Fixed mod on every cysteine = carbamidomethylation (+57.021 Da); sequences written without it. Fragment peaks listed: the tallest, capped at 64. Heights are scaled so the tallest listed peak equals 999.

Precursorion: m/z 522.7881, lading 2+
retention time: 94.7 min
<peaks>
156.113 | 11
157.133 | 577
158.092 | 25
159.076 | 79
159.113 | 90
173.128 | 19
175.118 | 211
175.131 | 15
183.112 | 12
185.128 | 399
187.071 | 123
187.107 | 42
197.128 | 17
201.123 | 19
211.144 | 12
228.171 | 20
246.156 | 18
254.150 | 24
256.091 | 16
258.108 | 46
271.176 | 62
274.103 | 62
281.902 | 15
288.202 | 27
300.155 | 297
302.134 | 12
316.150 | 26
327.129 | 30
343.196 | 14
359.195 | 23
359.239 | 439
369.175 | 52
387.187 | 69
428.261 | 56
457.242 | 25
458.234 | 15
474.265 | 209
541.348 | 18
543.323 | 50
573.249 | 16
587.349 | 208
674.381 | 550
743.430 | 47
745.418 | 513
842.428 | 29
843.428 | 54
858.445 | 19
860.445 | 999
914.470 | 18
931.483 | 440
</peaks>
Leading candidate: LADASLDALR
How sure: very high, 99%
PTMs: none
Formula: C44H77N13O16
Calculated monoisotopic mass: 1043.5611 Da
Explained intensity: 89%
Backbone bonds with an ion: 9 of 9
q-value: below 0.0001
Protein: Phosphomethylpyrimidine synthase (thiC, Q9HUJ2)
Residues: 113-122
Species: Pseudomonas aeruginosa
Stretches of unproven order: none
Assignments:
mz,ion
175.118,y1
288.202,y2
359.239,y3
474.265,y4
587.349,y5
674.381,y6
745.418,y7
860.445,y8
931.483,y9
185.128,b2
300.155,b3
158.092,y1-17
271.176,y2-17
457.242,y4-17
842.428,y8-18
157.133,a2
159.076,int AS
173.128,int SL-28
183.112,int SL-18
187.071,int AD
201.123,int SL
256.091,int DAS-18
258.108,int ADA
274.103,int DAS
316.150,int SLD
387.187,int DASL

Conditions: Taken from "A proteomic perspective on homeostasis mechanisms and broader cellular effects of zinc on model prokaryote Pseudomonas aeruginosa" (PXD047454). The material is from Pseudomonas aeruginosa PAO1. Proteins were proteolysed with trypsin. The spectra were recorded on Q Exactive.